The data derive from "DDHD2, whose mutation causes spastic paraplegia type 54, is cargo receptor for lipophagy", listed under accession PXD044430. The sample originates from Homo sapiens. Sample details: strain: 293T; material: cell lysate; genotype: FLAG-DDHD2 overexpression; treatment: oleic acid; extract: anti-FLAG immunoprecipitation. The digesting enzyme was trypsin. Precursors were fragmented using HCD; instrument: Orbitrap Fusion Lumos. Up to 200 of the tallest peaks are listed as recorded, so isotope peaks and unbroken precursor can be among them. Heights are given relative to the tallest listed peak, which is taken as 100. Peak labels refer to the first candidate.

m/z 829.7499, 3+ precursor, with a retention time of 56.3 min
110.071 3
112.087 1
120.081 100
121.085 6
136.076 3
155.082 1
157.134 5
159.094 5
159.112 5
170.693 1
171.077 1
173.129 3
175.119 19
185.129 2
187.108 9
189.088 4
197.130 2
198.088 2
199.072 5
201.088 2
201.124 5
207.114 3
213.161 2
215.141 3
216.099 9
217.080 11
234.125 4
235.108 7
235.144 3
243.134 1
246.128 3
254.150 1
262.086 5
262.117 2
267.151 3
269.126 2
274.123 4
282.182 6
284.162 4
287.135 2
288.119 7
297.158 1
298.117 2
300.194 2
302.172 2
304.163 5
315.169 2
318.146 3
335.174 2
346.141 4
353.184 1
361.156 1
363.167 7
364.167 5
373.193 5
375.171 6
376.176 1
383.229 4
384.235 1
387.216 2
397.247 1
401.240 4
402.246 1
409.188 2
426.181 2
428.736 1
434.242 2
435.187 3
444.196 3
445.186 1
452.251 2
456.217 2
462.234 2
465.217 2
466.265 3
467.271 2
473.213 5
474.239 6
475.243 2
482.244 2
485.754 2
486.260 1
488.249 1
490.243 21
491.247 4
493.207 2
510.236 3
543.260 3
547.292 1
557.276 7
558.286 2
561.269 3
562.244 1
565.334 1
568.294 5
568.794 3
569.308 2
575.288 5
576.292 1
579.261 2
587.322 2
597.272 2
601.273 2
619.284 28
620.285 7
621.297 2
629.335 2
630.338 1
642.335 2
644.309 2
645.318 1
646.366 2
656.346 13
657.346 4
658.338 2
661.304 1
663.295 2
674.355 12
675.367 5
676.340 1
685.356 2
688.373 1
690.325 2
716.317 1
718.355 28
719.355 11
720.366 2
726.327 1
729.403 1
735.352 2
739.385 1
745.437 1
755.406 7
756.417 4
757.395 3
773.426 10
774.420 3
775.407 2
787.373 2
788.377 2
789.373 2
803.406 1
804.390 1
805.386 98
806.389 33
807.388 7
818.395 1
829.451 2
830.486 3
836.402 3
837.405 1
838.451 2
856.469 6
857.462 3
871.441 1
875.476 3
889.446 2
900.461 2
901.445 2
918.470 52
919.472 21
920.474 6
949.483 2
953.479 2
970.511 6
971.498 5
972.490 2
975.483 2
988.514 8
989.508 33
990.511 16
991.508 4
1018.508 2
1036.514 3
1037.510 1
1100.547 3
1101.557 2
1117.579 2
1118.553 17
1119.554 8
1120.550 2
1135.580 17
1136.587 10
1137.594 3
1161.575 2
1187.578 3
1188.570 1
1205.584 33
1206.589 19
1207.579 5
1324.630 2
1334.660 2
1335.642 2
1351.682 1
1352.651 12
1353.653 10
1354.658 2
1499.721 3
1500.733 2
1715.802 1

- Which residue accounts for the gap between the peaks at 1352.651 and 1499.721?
  It works out to 147.070, which fits phenylalanine (F) (residue mass 147.068).

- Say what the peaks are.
  175.119 y1 +R; 304.163 y2 +E; 490.243 y3 +W; 619.284 y4 +E; 718.355 y5 +V; 805.386 y6 +S; 918.470 y7 +I; 989.508 y8 +A; 1118.553 y9 +E; 1205.584 y10 +S; 1352.651 y11 +F; 1499.721 y12 +F; 187.108 b2 +VS; 300.194 b3 +L; 401.240 b4 +T; 561.269 b5 +C(cam); 674.355 b6 +L; 773.426 b7 +V; 988.514 b9 +TN; 1135.580 b10 +F; 287.135 y2-NH3; 473.213 y3-NH3; 601.273 y4-H2O; 787.373 y6-H2O; 900.461 y7-H2O; 901.445 y7-NH3; 1100.547 y9-H2O; 1187.578 y10-H2O; 282.182 b3-H2O; 383.229 b4-H2O; 543.260 b5-H2O; 656.346 b6-H2O; 856.469 b8-H2O; 970.511 b9-H2O; 971.498 b9-NH3; 1117.579 b10-H2O; 1351.682 b12-H2O; 159.112 a2; 157.134 internal-AI-CO; 173.129 internal-SL-CO; 185.129 internal-AI; 197.130 internal-LT-H2O; 198.088 internal-TN-H2O; 201.088 internal-EA; 201.124 internal-SL; 207.114 internal-FS-CO; 213.161 internal-LV; 215.141 internal-LT; 216.099 internal-TN; 234.125 internal-NF-CO; 235.108 internal-FS; 246.128 internal-C(cam)L-CO; 262.086 internal-TC(cam); 262.117 internal-NF; 274.123 internal-C(cam)L; 284.162 internal-SLT-H2O; 288.119 internal-SEA; 297.158 internal-VTN-H2O; 302.172 internal-SLT; 315.169 internal-VTN; 363.167 internal-TNF; 373.193 internal-C(cam)LV; 375.171 internal-LTC(cam); 409.188 internal-NFF; 435.187 internal-FSEA; 462.234 internal-VTNF; 474.239 internal-TC(cam)LV; 510.236 internal-TNFF; 112.087 immonium R-NH3; 120.081 immonium F; 159.094 immonium W; 121.085 immonium F isotope; 376.176 internal-LTC(cam) isotope; 384.235 b4-H2O isotope; 402.246 b4 isotope; 475.243 internal-TC(cam)LV isotope; 491.247 y3 isotope; 620.285 y4 isotope; 657.346 b6-H2O isotope; 719.355 y5 isotope; 788.377 y6-H2O isotope; 806.389 y6 isotope; 807.388 y6 2nd isotope; 919.472 y7 isotope; 920.474 y7 2nd isotope; 990.511 y8 isotope; 991.508 y8 2nd isotope; 1101.557 y9-H2O isotope; 1119.554 y9 isotope; 1120.550 y9 2nd isotope; 1136.587 b10 isotope; 1137.594 b10 2nd isotope; 1206.589 y10 isotope; 1353.653 y11 isotope; 1354.658 y11 2nd isotope; 1500.733 y12 isotope

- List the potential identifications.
  VSLTC(cam)LVTNFFSEAISVEWER, probability 0.99

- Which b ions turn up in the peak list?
  b2, b3, b4, b5, b6, b7, b9 and b10.